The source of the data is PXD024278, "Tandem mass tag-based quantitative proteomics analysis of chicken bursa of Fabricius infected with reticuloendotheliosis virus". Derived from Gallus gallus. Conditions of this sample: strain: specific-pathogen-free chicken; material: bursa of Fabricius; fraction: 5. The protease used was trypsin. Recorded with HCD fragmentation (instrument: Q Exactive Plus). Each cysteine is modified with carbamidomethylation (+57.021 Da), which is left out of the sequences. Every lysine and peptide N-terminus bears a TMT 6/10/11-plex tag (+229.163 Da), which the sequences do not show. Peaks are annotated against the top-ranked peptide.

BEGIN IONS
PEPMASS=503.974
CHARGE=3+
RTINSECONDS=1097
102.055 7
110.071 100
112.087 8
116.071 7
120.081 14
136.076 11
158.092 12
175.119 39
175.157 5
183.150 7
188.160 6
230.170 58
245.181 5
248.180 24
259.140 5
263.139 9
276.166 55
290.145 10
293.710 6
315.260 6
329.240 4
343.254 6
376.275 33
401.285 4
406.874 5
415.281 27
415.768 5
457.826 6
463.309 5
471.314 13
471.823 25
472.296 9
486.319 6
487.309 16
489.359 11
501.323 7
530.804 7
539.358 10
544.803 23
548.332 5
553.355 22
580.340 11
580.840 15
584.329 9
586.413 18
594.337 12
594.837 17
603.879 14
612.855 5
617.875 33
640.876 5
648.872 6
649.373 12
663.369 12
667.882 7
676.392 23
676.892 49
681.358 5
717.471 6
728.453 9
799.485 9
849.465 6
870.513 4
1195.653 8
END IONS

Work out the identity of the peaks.
175.119 (y1) | 276.166 (y2) | 681.358 (y5) | 584.329 (y7++) | 343.254 (b1) | 415.281 (b3++) | 471.823 (b4++) | 553.355 (b5++) | 617.875 (b6++) | 158.092 (y1-NH3) | 259.140 (y2-NH3) | 463.309 (b4-NH3++) | 315.260 (a1) | 102.055 (imm E) | 112.087 (imm R-NH3) | 136.076 (imm Y) | 230.170 (intact tag)

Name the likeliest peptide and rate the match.
IKELYETR (98%)

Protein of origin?
RING-type E3 ubiquitin transferase (PIAS4, A0A1D5P2D1), residues 58 to 65.

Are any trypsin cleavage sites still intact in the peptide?
The number of missed sites is 1: after K2.

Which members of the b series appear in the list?
b1, b3, b4, b5 and b6.